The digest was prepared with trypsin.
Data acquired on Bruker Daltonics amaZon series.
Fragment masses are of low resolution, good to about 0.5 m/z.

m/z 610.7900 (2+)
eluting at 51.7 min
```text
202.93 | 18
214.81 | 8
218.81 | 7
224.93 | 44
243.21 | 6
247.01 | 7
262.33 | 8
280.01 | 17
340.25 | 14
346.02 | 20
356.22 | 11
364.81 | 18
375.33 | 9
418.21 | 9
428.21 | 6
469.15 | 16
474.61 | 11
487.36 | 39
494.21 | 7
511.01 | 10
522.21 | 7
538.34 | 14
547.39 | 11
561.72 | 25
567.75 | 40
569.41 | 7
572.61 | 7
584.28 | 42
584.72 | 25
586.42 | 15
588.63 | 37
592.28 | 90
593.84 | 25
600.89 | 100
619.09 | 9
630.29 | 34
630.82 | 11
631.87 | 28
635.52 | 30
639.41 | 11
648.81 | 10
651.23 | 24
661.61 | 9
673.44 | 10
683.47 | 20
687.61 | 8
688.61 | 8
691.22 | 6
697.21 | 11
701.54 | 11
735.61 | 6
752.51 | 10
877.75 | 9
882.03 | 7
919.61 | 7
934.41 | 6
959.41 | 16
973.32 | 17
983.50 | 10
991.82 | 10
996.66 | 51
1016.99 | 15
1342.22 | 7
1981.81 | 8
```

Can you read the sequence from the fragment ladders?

The precursor, m/z 610.7900 with charge state 2+, has neutral mass 1219.565 Da.

y series | from C-terminus | start H2O + H+ (19.018):
y2 262.33: +243.31 = a gap that fits D + K/Q, or E + N, or G + W, or R + S (order open)
y3 375.33: +113.00 = L/I
y4 538.34: +163.01 = Y
y5 651.23: +112.89 = L/I
y6 752.51: +101.28 = T
y8 996.66: +244.15 = a gap that fits D + E, or F + P, or L/I + M, or M(+15.99) + P (order open)
Whole peptide (MH+) minus the last y ion: 223.91 = a gap that fits H + S (order open)

b series, read from the N-terminus, starting from a proton (1.007):
b2 224.93: +223.92 = a gap that fits H + S (order open)
b3 340.25: +115.32 = D
b4 469.15: +128.90 = E
b6 683.47: +214.32 = a gap that fits D + V, or L/I + T (order open)
b8 959.41: +275.94 = a gap that fits E + F, or E + M(+15.99), or L/I + Y (order open)
Spacing between the final b ion and MH+ minus water: 243.15 = a gap that fits D + K/Q, or E + N, or G + W, or R + S (order open)

Result: [223.92]DETLYL[243.31], incomplete where a mass is shown. Mass does not tell L from I, so L stands for either.

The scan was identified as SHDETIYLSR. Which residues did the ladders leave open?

223.92 = SH (calculated 224.091)
243.31 = SR (calculated 243.133)
Total: 1219.583 Da calculated, 1219.565 Da from the precursor.

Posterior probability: 99%
Annotation: 996.66 (y8) | 224.93 (b2) | 567.75 (y9²⁺) | 651.23 (y5) | 683.47 (b6) | 469.15 (b4) | 959.41 (b8) | 538.34 (y4) | 340.25 (b3) | 752.51 (y6) | 375.33 (y3) | 262.33 (y2) | 735.61 (y6-NH3)